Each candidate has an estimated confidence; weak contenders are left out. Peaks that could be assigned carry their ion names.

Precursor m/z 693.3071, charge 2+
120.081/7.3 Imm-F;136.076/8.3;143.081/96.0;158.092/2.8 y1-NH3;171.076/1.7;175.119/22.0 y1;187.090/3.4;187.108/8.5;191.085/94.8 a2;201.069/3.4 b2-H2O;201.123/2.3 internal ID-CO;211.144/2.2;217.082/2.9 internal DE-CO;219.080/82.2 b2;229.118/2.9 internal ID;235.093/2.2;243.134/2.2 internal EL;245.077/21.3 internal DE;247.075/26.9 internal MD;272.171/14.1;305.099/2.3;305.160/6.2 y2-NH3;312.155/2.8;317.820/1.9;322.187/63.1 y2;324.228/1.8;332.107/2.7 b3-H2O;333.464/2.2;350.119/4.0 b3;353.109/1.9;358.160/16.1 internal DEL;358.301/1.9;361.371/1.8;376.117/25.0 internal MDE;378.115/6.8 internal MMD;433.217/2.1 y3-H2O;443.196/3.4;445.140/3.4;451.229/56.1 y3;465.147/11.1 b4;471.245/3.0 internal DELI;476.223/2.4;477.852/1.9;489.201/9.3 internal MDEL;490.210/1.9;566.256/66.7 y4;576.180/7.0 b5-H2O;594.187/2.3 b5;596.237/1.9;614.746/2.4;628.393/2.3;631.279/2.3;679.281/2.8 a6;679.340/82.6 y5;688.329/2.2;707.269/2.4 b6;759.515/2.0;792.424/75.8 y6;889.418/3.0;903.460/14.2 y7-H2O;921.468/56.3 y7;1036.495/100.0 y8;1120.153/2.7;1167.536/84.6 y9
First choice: SMMDELIDEFR - 0.99
Molecular formula: C58H92N14O21S2
Monoisotopic mass: 1384.6003 Da
Error: -0.5 ppm
Intensity explained: 84%
From protein: Dissimilatory-type sulfite reductase subunit beta (THSYN_22540, A0A2K8UED0)
Taxon: Candidatus Thiodictyon
Precursor neutral mass: 1384.600 Da

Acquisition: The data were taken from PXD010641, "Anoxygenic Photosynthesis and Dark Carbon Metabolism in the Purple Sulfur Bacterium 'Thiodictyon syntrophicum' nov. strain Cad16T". Organism of origin: Candidatus Thiodictyon syntrophicum str. Cad16. Proteins were digested with trypsin. Instrument used: Q Exactive. Fragmentation used: HCD.